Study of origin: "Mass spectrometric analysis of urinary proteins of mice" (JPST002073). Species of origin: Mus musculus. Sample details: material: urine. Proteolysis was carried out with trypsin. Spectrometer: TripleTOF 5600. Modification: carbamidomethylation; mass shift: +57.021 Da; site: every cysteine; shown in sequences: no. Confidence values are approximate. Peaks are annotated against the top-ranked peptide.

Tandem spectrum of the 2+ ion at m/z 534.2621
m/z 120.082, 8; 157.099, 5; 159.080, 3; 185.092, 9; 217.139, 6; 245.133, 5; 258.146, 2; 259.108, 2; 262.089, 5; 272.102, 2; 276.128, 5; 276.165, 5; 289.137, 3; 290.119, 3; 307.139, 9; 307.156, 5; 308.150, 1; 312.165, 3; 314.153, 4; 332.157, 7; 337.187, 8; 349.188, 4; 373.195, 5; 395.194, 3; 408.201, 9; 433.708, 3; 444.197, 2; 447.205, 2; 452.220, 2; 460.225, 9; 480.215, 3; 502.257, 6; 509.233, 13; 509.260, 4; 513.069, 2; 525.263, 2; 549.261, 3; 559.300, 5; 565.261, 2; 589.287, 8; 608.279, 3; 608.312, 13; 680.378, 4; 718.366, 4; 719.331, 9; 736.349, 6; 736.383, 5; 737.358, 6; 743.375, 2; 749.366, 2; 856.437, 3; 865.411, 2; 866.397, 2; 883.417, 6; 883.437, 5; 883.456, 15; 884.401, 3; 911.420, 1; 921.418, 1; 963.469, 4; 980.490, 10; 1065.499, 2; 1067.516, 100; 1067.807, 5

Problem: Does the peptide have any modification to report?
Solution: No modification to report.

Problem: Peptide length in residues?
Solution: 9 amino acid residues.

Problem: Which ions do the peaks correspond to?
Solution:
307.139	y2 +CK
509.233	y4 +TT
608.312	y5 +V
883.437	y7 +FQ
980.490	y8 +P
185.092	b2 +SP
332.157	b3 +F
460.225	b4 +Q
921.418	b8
289.137	y2-H2O
290.119	y2-NH3
718.366	y6-H2O
719.331	y6-NH3
865.411	y7-H2O
866.397	y7-NH3
433.708	y7-NH3^2
963.469	y8-NH3
314.153	b3-H2O
743.375	b7-H2O
157.099	a2
525.263	p-H2O^2
1067.516	p
120.082	Imm-F

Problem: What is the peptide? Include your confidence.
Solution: SPFQVTTCK (prob. 0.99)